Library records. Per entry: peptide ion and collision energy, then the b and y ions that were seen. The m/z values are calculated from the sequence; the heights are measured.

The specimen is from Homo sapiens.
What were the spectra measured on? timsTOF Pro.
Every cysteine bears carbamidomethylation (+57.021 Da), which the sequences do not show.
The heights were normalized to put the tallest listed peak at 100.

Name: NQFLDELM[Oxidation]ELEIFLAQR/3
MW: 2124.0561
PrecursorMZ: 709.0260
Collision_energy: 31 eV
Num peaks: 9
303.178 47 y2
374.215 100 y3
618.288 29 b5
634.367 55 y5
747.331 52 b6
747.451 38 y6
860.415 52 b7
876.494 35 y7
989.578 26 y8

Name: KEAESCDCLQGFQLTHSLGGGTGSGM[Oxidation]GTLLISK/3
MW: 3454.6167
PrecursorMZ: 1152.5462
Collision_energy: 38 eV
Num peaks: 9
234.145 100 y2
347.229 32 y3
460.313 26 y4
573.397 17 y5
731.466 33 y7
820.314 16 b7
884.387 55 b15 2+
1081.486 22 b19 2+
1118.076 28 y23 2+

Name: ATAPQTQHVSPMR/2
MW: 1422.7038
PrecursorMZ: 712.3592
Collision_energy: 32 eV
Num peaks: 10
244.129 100 b3
490.244 20 y4
570.288 64 b6
698.347 9 b7
726.372 30 y6
854.430 36 y7
934.474 30 b9
955.478 34 y8
1021.506 15 b10
1180.589 38 y10

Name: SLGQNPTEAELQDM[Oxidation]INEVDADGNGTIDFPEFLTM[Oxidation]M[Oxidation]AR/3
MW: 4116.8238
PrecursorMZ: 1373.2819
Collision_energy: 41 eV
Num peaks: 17
386.203 10 b4
393.191 94 y3
500.246 100 b5
540.227 48 y4
564.265 69 y9 2+
641.275 81 y5
754.359 43 y6
827.389 53 b8
898.427 70 b9
901.427 72 y7
973.935 70 y17 2+
1027.469 35 b10
1066.967 76 y19 2+
1127.522 93 y9
1140.553 18 b11
1238.044 56 y22 2+
1389.618 39 y11

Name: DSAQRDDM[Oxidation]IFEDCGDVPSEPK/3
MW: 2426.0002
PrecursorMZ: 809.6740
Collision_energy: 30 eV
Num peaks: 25
244.166 53 y2
460.240 43 y4
468.180 75 b8 2+
494.724 59 y9 2+
557.293 96 y5
598.256 81 b10 2+
616.759 86 y11 2+
656.361 69 y6
662.777 31 b11 2+
673.290 33 b6
746.835 70 y13 2+
771.388 7 y7
788.317 23 b7
800.306 100 b13 2+
828.410 33 y8
886.330 93 b15 2+
935.352 48 b8
935.865 66 b16 2+
984.391 56 b17 2+
988.440 34 y9
1048.436 91 b9
1103.467 14 y10
1195.505 31 b10
1232.510 11 y11
1439.574 12 b12